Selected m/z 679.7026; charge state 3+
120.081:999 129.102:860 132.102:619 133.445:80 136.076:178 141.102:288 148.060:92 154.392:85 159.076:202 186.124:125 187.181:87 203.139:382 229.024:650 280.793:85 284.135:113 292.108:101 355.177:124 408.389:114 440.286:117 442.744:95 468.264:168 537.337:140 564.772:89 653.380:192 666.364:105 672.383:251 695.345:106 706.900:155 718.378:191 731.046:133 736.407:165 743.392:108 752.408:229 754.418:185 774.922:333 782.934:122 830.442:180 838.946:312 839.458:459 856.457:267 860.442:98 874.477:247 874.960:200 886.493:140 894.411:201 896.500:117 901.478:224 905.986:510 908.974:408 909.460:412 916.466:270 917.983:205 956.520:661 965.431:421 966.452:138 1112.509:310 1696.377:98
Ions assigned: 120.081 -> imm F; 132.102 -> y1; 909.460 -> b16-NH3^2+; 908.974 -> b16-H2O^2+; 203.139 -> y2; 774.922 -> b13^2+; 838.946 -> b14^2+; 874.477 -> b15^2+; 901.478 -> b7; 917.983 -> b16^2+; 159.076 -> internal AS; 653.380 -> b5; 718.378 -> b12^2+; 754.418 -> b6; 830.442 -> b14-NH3^2+; 136.076 -> imm Y; 468.264 -> internal PWAL; 736.407 -> b6-H2O; 886.493 -> y9; 186.124 -> b1; 355.177 -> internal PWA; 442.744 -> b7-NH3^2+
Putative peptide: (+57.02)-KPWALTFSYGRALQASAL - 40%; K(+57.02)PWALTFSYGRALQASAL - 30%
Same sequence; the site is what is uncertain.

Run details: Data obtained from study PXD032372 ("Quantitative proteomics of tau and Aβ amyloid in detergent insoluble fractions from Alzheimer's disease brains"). The biological source of the sample is Homo sapiens. 1% sarkosyl extraction of frontal cortex, 100,000g pellet, trypsin or Lys-N digestion, stable isotope labelled standards, label-free LC-MS/MS on Orbitrap. Conditions of this sample: material: frontal cortex; clinical group: Alzheimer's disease. The protease used was Lys-N. Setup: Orbitrap Eclipse, HCD.